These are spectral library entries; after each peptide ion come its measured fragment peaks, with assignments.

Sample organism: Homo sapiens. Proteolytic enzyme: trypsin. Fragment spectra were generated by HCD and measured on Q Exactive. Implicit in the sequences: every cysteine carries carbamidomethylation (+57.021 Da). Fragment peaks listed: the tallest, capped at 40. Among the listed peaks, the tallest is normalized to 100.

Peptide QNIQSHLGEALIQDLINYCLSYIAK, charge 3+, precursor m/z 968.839
200.138/35%(y2-H2O)  201.123/25%(y2-NH3)  218.150/56%(y2)  242.150/32%(int IQ)  243.108/35%(b2)  244.093/71%(int QD)
258.145/97%  286.139/56%  331.232/31%(y3)  357.176/85%(int IQD)  438.143/26%(int NYC)  494.297/45%(y4)
530.762/55%(b10-H2O++)  539.767/74%(b10++)  581.329/51%(y5)  582.317/26%  587.303/37%(b11-H2O++)  587.797/28%(b11-NH3++)
730.365/60%  774.397/29%(b14++)  804.401/25%(b7-NH3)  821.433/29%(b7)  854.445/50%(y7)  877.433/29%
904.930/29%  905.436/36%  949.477/30%  990.467/44%(b9-NH3)  1017.512/60%(y8)  1061.500/55%(b10-NH3)
1078.526/60%(b10)  1131.548/100%(y9)  1174.580/79%(b11-NH3)  1177.590/34%  1191.610/70%(b11)  1244.634/53%(y10)
1287.669/27%(b12-NH3)  1304.707/30%  1305.687/29%  1472.742/27%(y12)
Probability correct: 0.99

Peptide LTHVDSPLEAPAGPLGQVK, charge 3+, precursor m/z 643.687
136.075/44%  141.102/44%(int AP-CO)  147.113/22%(y1)  155.081/15%(int GP)  169.097/41%(int AP)  173.128/30%
175.119/23%  177.102/73%  183.149/19%  185.164/13%  197.128/15%(b2-H2O)  201.123/28%
205.097/28%  226.118/31%(int PAG)  237.124/14%  262.118/14%  304.161/17%  322.186/14%
352.198/31%(b3)  361.695/17%  366.686/16%(b7-H2O++)  375.692/42%(b7++)  431.262/29%(y4)  433.758/54%(y9++)
451.269/16%(b4)  566.293/19%(b5)  608.364/22%  621.335/18%  635.312/30%(b6-H2O)  641.397/41%(y6)
653.324/53%(b6)  698.419/84%(y7)  720.404/13%  750.375/14%(b7)  769.456/54%(y8)  863.462/36%(b8)
866.508/100%(y9)  937.549/14%(y10)  992.506/23%(b9)  1063.537/26%(b10)
Probability correct: 0.99

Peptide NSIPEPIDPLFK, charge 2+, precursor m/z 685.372
101.071/13%  102.055/15%(imm(E))  110.071/22%  120.081/96%(imm(F))  129.102/44%(y1-H2O)  136.075/46%
143.117/19%  147.113/17%(y1)  155.081/12%  165.102/12%  169.134/11%  171.113/10%
174.087/25%(a2)  175.119/29%  183.149/30%(int IP-CO)  184.071/28%(b2-H2O)  197.128/10%  199.107/35%(int PE-CO)
199.180/13%  201.123/10%(int SI)  202.082/59%(b2)  211.143/29%(int IP)  215.138/14%  226.118/12%
227.102/37%(int PE)  238.117/12%  279.144/14%  280.127/13%  294.181/26%(y2)  297.155/44%(b3-H2O)
298.136/12%(b3-NH3)  315.166/51%(b3)  326.171/45%(int PID)  358.213/10%(int PLF)  415.245/13%(y7++)  504.317/100%(y4)
552.263/18%(int PEPID)  619.344/12%(y5)  829.479/51%(y7)  1055.579/43%(y9)
Probability correct: 0.99

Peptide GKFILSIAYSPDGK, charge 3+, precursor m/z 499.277
110.071/74%  120.081/96%(imm(F))  129.102/70%(y1-H2O)  130.086/33%(y1-NH3)  136.075/100%(imm(Y))  141.102/21%
143.118/51%  147.113/40%(y1)  157.133/12%  158.092/13%(b3-H2O++)  159.076/12%  159.092/22%
169.097/17%(b2-NH3)  173.128/27%  175.119/50%  183.149/12%  185.165/66%  186.123/15%(b2)
199.180/27%  201.123/47%  204.134/30%(y2)  207.112/15%  227.175/12%  237.123/13%
251.150/14%  256.201/17%  260.196/12%  278.113/12%  338.183/17%  391.198/13%
416.213/38%(y4)  488.324/15%  503.244/28%(y5)  616.352/12%  666.306/17%(y6)  737.341/12%(y7)
768.385/14%  786.486/24%  828.486/12%  899.552/19%
Probability correct: 0.99